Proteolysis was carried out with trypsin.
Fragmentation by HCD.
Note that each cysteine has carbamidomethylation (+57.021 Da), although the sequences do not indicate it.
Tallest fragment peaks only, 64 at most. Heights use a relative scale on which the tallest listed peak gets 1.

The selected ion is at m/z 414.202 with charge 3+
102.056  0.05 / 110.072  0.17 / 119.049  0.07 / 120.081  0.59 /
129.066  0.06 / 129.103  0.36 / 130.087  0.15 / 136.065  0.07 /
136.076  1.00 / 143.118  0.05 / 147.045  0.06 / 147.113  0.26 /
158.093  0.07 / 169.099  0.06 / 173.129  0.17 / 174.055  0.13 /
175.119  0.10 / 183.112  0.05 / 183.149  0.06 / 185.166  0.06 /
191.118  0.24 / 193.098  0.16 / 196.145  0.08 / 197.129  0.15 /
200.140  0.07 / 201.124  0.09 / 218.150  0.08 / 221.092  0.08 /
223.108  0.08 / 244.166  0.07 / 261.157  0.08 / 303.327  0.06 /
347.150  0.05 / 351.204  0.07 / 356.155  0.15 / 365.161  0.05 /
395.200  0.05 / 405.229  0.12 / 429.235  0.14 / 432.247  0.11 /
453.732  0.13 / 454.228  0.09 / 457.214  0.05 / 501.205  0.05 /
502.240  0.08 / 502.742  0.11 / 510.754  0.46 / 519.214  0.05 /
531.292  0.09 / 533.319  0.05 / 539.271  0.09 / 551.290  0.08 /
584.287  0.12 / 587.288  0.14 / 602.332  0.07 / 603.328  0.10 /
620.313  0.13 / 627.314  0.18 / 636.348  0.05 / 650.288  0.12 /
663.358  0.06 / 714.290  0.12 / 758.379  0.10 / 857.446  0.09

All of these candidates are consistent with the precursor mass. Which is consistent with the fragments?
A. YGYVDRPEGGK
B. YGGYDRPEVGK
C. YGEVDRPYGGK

Option A, YGYVDRPEGGK. Looking at matched b and y ions, we get 8 for A, 5 for B and 5 for C.

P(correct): 0.99
Fragment annotation:
immonium Y 136.076
y9^2 510.754
y1-H2O 129.103
y1 147.113
a2 193.098
y1-NH3 130.087
a3 356.155
y8^2 429.235
y7 758.379
y8 857.446
y10^2 539.271
y3 261.157
y9-NH3^2 502.240
b2 221.092
immonium E 102.056